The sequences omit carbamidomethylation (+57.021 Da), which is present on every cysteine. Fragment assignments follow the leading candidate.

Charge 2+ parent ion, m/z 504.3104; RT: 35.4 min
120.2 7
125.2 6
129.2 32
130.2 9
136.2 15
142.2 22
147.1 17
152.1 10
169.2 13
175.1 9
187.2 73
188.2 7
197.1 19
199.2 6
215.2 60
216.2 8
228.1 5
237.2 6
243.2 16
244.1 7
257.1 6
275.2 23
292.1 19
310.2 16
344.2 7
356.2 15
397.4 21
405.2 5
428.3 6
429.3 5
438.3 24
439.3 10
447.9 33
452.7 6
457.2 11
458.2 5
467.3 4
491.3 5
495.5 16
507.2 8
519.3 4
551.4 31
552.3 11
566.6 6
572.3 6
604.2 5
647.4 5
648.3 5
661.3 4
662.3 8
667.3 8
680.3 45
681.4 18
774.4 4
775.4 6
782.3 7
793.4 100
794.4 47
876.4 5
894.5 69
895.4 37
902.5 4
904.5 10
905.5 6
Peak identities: [(147.1, "y1+"), (275.2, "y2+"), (438.3, "y3+"), (551.4, "y4+"), (680.3, "y5+"), (793.4, "y6+"), (397.4, "y6++"), (894.5, "y7+"), (447.9, "y7++"), (215.2, "b2+"), (457.2, "b4+"), (257.1, "y2-H2O+"), (662.3, "y5-H2O+"), (775.4, "y6-H2O+"), (876.4, "y7-H2O+"), (197.1, "b2-H2O+"), (310.2, "b3-H2O+"), (187.2, "a2+"), (495.5, "p-H2O++"), (136.2, "Imm-Y"), (458.2, "b4+ isotope"), (681.4, "y5+ isotope"), (794.4, "y6+ isotope"), (895.4, "y7+ isotope")]
Rank 1: LTLELYKK (confidence 0.99)
Mods: none; Formula: C48H82N10O13; Calculated monoisotopic mass: 1006.6063 Da; Mass error: -0.0 ppm; Bond coverage: 7 of 7; Protein: Creatine kinase M-type (CKM, P06732); Position in protein: 34-41; Organism: Homo sapiens; Precursor neutral mass: 1006.606 Da; Termini: one end was not made by the enzyme

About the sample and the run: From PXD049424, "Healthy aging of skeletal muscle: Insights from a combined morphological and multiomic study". The sample originates from Homo sapiens. Sample details: material: skeletal muscle biopsy; clinical group: healthy (no neuromuscular disorder); extract: whole tissue protein lysate, tryptic digest. Proteins were digested with trypsin. Fragmentation: HCD; instrument: Orbitrap Fusion Lumos. Fragments were measured at unit resolution, so match them within 0.5 m/z.